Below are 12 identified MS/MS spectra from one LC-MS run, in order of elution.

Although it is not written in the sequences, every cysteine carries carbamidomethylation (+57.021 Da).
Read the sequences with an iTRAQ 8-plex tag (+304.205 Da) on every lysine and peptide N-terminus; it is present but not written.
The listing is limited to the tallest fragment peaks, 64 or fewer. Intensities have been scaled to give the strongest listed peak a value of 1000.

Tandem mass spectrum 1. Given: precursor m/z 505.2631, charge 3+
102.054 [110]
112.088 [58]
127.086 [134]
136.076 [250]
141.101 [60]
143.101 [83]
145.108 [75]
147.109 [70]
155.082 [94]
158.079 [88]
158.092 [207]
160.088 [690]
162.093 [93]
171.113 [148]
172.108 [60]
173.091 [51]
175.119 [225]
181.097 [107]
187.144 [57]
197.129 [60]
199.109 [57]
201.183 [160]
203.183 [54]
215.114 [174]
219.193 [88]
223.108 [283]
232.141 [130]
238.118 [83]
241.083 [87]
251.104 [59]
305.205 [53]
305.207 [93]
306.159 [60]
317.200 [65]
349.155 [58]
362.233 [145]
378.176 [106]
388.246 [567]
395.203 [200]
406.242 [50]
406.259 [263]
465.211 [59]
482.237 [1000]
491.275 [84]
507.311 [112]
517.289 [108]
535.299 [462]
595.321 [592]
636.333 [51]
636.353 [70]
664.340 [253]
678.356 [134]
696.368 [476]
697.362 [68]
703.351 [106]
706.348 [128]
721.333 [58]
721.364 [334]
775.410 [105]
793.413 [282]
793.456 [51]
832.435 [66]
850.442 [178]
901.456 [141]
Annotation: 482.237 (y_4) | 595.321 (y_5) | 696.368 (y_6) | 535.299 (b_2) | 721.364 (b_4) | 223.108 (int. SY-CO) | 793.413 (y_7) | 406.259 (b_1) | 664.340 (b_3) | 136.076 (Y immonium) | 175.119 (y_1) | 158.092 (y_1-NH3) | 395.203 (y_3) | 850.442 (y_8) | 215.114 (y_2-NH3) | 171.113 (int. PT-CO) | 901.456 (b_6-H2O) | 127.086 (int. GP-CO) | 678.356 (y_6-H2O) | 232.141 (y_2) | 507.311 (a_2) | 102.054 (E immonium) | 517.289 (b_2-H2O) | 181.097 (int. PT-H2O) | 703.351 (b_4-H2O) | 378.176 (y_3-NH3) | 775.410 (y_7-H2O) | 155.082 (int. GP) | 636.353 (a_3) | 832.435 (y_8-H2O) | 251.104 (int. SY) | 465.211 (y_4-NH3) | 112.088 (R-NH3 immonium) | 199.109 (int. PT)
Candidates: {"TEEGPTLSYGR": "near certain"}
Theoretical neutral mass: 1512.7727 Da

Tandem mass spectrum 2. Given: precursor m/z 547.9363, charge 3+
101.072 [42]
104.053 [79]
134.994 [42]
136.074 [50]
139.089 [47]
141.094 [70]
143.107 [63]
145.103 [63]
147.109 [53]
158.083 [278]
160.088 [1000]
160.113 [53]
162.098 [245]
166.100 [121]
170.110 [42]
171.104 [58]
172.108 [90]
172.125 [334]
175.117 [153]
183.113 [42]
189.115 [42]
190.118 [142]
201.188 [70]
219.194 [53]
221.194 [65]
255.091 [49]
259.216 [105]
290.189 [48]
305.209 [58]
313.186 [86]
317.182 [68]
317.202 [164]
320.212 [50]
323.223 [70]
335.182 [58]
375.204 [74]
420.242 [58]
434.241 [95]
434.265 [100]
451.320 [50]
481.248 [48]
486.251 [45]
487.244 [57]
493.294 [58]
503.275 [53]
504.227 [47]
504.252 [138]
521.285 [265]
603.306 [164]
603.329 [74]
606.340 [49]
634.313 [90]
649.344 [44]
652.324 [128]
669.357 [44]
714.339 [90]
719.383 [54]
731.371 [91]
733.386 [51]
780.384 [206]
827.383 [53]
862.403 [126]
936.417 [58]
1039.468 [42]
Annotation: 521.285 (b_2) | 780.384 (b_4) | 603.306 (y_5) | 175.117 (y_1) | 652.324 (b_3) | 862.403 (y_7) | 731.371 (y_6) | 634.313 (b_3-H2O) | 714.339 (y_6-NH3) | 104.053 (M immonium) | 305.209 (cleaved tag) | 493.294 (a_2) | 503.275 (b_2-H2O) | 1039.468 (b_6) | 101.072 (Q immonium)
Candidates: {"ESMQMQVEAER": "very likely"}
Theoretical neutral mass: 1640.7805 Da

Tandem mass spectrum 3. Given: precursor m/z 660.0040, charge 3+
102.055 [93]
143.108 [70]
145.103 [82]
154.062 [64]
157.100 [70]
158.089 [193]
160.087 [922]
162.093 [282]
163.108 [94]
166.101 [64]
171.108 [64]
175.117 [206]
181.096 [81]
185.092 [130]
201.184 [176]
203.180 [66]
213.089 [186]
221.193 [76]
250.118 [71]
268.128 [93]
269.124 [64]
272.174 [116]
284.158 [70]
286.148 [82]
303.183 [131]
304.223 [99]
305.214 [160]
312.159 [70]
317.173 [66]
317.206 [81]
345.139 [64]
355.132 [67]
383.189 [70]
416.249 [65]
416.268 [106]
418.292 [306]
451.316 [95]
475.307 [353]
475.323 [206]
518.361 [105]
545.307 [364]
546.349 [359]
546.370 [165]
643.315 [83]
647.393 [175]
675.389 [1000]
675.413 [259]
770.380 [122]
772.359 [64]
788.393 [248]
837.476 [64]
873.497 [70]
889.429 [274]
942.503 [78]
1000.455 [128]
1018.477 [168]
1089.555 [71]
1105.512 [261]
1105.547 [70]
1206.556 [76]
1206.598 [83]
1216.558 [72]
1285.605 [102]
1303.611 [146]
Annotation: 675.389 (b_4) | 545.307 (y_4) | 546.349 (b_3) | 418.292 (b_1) | 889.429 (y_7) | 1105.512 (y_9) | 788.393 (y_6) | 175.117 (y_1) | 475.323 (b_2) | 158.089 (y_1-NH3) | 1018.477 (y_8) | 305.214 (cleaved tag) | 1303.611 (y_11) | 303.183 (y_2) | 1000.455 (y_8-H2O) | 770.380 (y_6-H2O) | 416.268 (y_3) | 518.361 (a_3) | 1285.605 (y_11-H2O) | 102.055 (E immonium) | 643.315 (y_5-NH3) | 286.148 (y_2-NH3) | 942.503 (b_7-H2O) | 1206.556 (y_10) | 1089.555 (b_8) | 873.497 (b_6) | 345.139 (int. TQD) | 772.359 (y_14-NH3 2+)
Candidates: {"LGAEPTSETQDELQR": "near certain"}
Theoretical neutral mass: 1976.9958 Da

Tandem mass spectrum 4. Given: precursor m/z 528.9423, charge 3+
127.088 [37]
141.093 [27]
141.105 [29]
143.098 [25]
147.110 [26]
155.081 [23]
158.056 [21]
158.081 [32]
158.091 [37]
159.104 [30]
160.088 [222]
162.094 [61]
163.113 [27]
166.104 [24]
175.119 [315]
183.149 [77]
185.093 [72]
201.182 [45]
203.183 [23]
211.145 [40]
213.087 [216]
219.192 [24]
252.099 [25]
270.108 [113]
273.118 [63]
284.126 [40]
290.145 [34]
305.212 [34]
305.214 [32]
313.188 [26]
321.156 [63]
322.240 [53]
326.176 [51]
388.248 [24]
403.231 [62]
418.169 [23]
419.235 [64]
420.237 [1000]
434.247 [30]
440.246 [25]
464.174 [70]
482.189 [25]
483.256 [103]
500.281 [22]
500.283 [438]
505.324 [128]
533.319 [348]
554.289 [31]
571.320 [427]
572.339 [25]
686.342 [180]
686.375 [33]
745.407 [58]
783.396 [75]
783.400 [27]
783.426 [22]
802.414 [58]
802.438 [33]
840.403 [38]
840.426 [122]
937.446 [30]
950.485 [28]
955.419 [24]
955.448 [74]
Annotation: 420.237 (b_1) | 500.283 (y_4) | 571.320 (y_5) | 533.319 (b_2) | 175.119 (y_1) | 213.087 (int. PD) | 686.342 (y_6) | 505.324 (a_2) | 840.426 (y_8) | 270.108 (int. PDG) | 483.256 (y_4-NH3) | 183.149 (int. LP-CO) | 955.448 (y_9) | 185.093 (int. PD-CO) | 273.118 (y_2-NH3) | 403.231 (y_3) | 745.407 (b_4) | 802.414 (b_5) | 211.145 (int. LP) | 284.126 (int. PDA) | 158.091 (y_1-NH3) | 127.088 (int. GP-CO) | 305.212 (cleaved tag) | 290.145 (y_2) | 554.289 (y_5-NH3) | 937.446 (y_9-H2O) | 783.400 (y_7) | 482.189 (int. PDGPD) | 155.081 (int. GP)
Candidates: {"DLPDGPDAPIDR": "near certain"}
Theoretical neutral mass: 1583.8098 Da

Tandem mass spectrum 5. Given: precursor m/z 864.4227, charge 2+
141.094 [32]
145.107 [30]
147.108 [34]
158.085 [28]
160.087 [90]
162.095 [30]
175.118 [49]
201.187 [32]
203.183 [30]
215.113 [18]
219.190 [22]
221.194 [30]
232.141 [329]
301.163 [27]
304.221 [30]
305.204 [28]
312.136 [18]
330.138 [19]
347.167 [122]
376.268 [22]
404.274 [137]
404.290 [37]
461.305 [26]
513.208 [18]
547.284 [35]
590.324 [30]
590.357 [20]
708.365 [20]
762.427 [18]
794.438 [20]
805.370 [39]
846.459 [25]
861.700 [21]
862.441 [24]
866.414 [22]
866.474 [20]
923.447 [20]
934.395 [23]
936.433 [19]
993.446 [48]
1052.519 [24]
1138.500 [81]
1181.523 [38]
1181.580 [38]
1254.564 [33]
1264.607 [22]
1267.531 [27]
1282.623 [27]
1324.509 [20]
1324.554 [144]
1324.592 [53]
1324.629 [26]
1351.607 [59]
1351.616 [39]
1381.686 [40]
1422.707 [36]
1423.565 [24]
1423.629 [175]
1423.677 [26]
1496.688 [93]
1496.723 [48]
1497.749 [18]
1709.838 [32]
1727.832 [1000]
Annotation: 1727.832 (parent) | 232.141 (y_2) | 1324.554 (y_12) | 404.274 (b_1) | 347.167 (y_3) | 1138.500 (y_10) | 175.118 (y_1) | 1496.723 (b_11) | 1381.686 (b_10) | 805.370 (y_7) | 1181.580 (b_8) | 547.284 (y_5) | 1267.531 (y_11) | 1282.623 (b_9) | 461.305 (b_2) | 1052.519 (b_7) | 934.395 (y_8) | 1264.607 (b_9-H2O) | 794.438 (b_5) | 330.138 (y_3-NH3) | 215.113 (y_2-NH3)
Candidates: {"VGEGFEEETVDGR": "near certain"}
Theoretical neutral mass: 1726.8317 Da

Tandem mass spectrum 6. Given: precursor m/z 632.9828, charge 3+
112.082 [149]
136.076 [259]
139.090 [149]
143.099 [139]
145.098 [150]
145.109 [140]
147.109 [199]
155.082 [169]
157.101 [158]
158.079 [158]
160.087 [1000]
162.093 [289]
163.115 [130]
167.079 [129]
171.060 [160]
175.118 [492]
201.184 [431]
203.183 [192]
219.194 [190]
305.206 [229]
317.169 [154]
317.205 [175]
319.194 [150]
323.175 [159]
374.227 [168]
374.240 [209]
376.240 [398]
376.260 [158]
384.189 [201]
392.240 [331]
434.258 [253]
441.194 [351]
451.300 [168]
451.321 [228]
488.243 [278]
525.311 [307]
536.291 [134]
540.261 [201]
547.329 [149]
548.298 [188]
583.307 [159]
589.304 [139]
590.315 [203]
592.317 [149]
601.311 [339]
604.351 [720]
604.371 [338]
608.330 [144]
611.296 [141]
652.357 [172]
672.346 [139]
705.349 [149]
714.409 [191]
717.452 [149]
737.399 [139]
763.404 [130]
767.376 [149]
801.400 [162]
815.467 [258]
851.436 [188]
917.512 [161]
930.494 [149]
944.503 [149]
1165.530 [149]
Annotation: 175.118 (y_1) | 392.240 (b_1) | 488.243 (y_4) | 136.076 (Y immonium) | 815.467 (y_7) | 384.189 (y_3-NH3) | 714.409 (y_6) | 652.357 (b_3) | 583.307 (y_5-H2O) | 944.503 (y_8) | 1165.530 (b_8-H2O) | 767.376 (b_4)
Candidates: {"SPYDGEETLLSPER": "near certain"}
Theoretical neutral mass: 1895.9419 Da

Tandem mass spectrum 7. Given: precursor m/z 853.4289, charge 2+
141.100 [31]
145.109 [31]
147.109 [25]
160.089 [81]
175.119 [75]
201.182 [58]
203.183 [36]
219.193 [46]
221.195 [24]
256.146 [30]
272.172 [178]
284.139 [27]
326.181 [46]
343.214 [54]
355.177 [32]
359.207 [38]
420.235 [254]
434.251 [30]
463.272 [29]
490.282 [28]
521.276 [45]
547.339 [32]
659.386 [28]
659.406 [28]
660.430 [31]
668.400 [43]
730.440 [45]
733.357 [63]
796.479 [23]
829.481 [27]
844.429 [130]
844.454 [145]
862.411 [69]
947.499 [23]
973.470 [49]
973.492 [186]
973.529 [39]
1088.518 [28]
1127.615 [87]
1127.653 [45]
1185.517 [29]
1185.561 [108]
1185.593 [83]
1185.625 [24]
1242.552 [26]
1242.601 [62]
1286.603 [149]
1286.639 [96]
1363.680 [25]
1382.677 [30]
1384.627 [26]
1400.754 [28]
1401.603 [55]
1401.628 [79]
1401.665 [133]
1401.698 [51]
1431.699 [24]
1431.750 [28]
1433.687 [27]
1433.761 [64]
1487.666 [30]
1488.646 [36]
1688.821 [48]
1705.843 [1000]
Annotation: 1705.843 (parent) | 420.235 (b_1) | 973.492 (y_8) | 1286.603 (y_11) | 844.454 (y_7) | 844.429 (parent-H2O 2+) | 1185.561 (y_10) | 175.119 (y_1) | 862.411 (b_5) | 733.357 (b_4) | 343.214 (y_3) | 326.181 (y_3-NH3) | 355.177 (int. PWA) | 490.282 (y_4) | 1088.518 (y_9)
Candidates: {"DTPDEPWAFPAR": "near certain"}
Theoretical neutral mass: 1704.8414 Da

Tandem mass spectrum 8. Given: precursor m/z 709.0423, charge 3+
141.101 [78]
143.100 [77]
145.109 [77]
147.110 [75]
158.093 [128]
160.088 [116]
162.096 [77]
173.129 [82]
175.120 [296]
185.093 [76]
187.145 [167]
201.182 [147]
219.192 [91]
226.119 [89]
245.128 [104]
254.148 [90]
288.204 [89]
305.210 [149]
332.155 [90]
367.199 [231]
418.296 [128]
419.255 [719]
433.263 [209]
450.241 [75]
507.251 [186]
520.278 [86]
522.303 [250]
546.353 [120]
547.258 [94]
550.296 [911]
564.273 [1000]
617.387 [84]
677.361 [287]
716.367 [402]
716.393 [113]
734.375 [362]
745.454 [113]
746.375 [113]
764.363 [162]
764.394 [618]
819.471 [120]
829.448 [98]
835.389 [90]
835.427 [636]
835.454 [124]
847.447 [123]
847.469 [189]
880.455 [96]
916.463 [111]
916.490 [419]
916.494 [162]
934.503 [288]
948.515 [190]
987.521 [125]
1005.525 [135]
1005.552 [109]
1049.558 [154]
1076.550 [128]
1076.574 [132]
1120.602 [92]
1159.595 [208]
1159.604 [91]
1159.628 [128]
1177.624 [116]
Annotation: 564.273 (y_6) | 550.296 (b_2) | 419.255 (b_1) | 835.427 (y_9) | 764.394 (y_8) | 916.490 (b_6-H2O) | 716.367 (b_4-H2O) | 734.375 (b_4) | 175.120 (y_1) | 934.503 (b_6) | 677.361 (y_7) | 522.303 (a_2) | 948.515 (y_10) | 847.469 (b_5) | 507.251 (y_5) | 1049.558 (y_11) | 1005.525 (b_7) | 1076.574 (b_8) | 158.093 (y_1-NH3) | 987.521 (b_7-H2O) | 819.471 (a_5) | 1177.624 (b_9) | 746.375 (y_8-H2O) | 245.128 (y_2-NH3) | 829.448 (b_5-H2O) | 1120.602 (y_12) | 1159.604 (b_9-H2O) | 332.155 (y_3-NH3) | 185.093 (int. PS)
Candidates: {"NMPSLSAATLASLGGTSSR": "near certain"}
Theoretical neutral mass: 2124.1152 Da

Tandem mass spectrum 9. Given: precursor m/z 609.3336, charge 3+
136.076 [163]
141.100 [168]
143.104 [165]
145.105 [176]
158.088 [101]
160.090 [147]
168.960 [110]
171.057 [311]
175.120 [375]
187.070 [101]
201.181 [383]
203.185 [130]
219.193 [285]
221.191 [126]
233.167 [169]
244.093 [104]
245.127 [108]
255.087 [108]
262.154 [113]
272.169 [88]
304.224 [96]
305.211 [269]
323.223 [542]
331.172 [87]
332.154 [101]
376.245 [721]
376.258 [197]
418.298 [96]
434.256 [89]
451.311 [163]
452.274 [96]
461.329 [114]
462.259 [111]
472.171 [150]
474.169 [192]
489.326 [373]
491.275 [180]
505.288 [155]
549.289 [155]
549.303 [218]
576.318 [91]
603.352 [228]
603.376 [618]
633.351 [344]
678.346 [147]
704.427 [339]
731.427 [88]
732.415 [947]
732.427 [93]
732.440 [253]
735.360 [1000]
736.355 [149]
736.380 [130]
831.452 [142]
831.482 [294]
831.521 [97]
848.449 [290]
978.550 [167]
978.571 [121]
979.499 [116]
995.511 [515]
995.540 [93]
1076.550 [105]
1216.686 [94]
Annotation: 735.360 (y_7) | 732.415 (b_4) | 376.245 (b_1) | 603.376 (b_3) | 995.511 (y_9) | 175.120 (y_1) | 489.326 (b_2) | 831.482 (b_5) | 848.449 (y_8) | 305.211 (cleaved tag) | 549.303 (y_5) | 978.550 (b_6) | 678.346 (y_6) | 262.154 (y_2) | 462.259 (y_4) | 245.127 (y_2-NH3) | 244.093 (int. NE) | 187.070 (int. GE) | 332.154 (y_3-NH3) | 331.172 (y_3-H2O)
Candidates: {"ALNEVFIGESLSSR": "near certain"}
Theoretical neutral mass: 1824.9888 Da

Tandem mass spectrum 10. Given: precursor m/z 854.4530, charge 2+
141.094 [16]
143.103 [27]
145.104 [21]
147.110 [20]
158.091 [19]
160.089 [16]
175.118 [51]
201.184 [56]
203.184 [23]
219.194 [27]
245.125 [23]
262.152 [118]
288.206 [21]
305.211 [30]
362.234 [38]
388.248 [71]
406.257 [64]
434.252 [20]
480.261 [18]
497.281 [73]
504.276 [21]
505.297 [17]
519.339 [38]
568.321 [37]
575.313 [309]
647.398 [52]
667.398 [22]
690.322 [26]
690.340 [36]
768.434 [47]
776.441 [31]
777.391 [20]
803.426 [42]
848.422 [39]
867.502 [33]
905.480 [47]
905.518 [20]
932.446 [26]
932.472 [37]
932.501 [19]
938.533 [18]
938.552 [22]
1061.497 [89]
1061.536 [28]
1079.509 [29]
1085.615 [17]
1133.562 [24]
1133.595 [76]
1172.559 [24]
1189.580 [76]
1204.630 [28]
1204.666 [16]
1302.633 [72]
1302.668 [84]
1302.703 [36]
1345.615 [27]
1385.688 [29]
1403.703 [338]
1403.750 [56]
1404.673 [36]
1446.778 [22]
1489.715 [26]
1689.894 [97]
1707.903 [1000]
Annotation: 1707.903 (parent) | 575.313 (y_5) | 262.152 (y_2) | 1061.497 (y_9) | 1302.668 (y_11) | 1189.580 (y_10) | 1133.595 (b_7) | 406.257 (b_1) | 647.398 (b_3) | 175.118 (y_1) | 905.480 (b_5) | 803.426 (y_7) | 519.339 (b_2) | 932.472 (y_8) | 690.340 (y_6) | 776.441 (b_4) | 305.211 (cleaved tag) | 1204.630 (b_8) | 1172.559 (y_10-NH3) | 245.125 (y_2-NH3) | 1446.778 (b_10) | 504.276 (y_4) | 158.091 (y_1-NH3)
Candidates: {"TLQEEIDALESR": "near certain"}
Theoretical neutral mass: 1706.8993 Da

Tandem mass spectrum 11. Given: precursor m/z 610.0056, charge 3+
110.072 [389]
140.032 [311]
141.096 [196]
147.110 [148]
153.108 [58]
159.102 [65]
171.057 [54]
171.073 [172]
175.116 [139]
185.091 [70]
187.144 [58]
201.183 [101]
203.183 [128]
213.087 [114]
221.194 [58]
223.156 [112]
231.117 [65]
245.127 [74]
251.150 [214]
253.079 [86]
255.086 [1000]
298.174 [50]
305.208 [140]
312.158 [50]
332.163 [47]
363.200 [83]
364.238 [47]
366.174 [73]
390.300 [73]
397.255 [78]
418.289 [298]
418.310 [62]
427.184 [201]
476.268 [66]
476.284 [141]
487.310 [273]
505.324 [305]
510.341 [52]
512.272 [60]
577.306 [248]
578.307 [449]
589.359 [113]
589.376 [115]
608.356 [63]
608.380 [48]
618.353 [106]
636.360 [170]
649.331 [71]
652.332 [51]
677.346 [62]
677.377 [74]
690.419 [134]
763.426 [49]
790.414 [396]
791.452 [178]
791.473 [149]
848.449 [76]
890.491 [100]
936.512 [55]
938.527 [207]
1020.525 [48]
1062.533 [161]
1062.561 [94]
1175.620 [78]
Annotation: 578.307 (b_3) | 938.527 (y_8) | 791.452 (y_7) | 476.284 (y_4) | 175.116 (y_1) | 690.419 (y_6) | 589.359 (y_5) | 890.491 (b_6) | 363.200 (y_3) | 677.377 (b_4) | 245.127 (y_2-NH3) | 1020.525 (b_7-NH3)
Candidates: {"GTDVNVFTTILTSR": "near certain"}
Theoretical neutral mass: 1827.0045 Da

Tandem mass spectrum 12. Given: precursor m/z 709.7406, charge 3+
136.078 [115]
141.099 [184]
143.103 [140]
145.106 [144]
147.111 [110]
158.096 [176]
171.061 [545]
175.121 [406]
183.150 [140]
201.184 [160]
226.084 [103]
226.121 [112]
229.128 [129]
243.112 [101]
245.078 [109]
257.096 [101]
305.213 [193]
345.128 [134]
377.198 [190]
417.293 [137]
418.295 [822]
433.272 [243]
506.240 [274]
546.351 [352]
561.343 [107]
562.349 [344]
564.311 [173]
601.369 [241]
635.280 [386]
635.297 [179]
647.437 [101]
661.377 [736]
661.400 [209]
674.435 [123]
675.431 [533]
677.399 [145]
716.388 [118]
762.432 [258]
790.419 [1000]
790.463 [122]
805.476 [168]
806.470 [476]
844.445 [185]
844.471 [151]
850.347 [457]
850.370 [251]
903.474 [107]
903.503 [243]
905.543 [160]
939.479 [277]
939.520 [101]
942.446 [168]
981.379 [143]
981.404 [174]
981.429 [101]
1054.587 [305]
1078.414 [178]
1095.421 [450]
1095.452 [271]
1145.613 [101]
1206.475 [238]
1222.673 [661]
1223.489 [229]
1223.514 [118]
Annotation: 418.295 (b_1) | 661.377 (y_12 2+) | 1222.673 (y_11) | 675.431 (b_4) | 806.470 (b_5) | 175.121 (y_1) | 562.349 (b_3) | 1054.587 (y_9) | 601.369 (y_5) | 305.213 (cleaved tag) | 844.445 (y_7) | 905.543 (b_6) | 716.388 (y_6) | 939.520 (y_8-H2O) | 647.437 (a_4)
Candidates: {"LSGIMVPAPIQDLEALR": "near certain"}
Theoretical neutral mass: 2126.2076 Da

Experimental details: Taxon: Mus musculus. Conditions of this sample: material: cultured fibroblast cells; time: 24 h treatment; medium: DMEM with 10% fetal bovine serum; mixed in run: normal NIH-3T3 and Ras-transformed NIH-3T3 cells treated with vehicle (DMSO), geldanamycin, PU-H71 or pochoxime A. The enzyme used for digestion was trypsin. MS/MS acquired on TripleTOF 5600.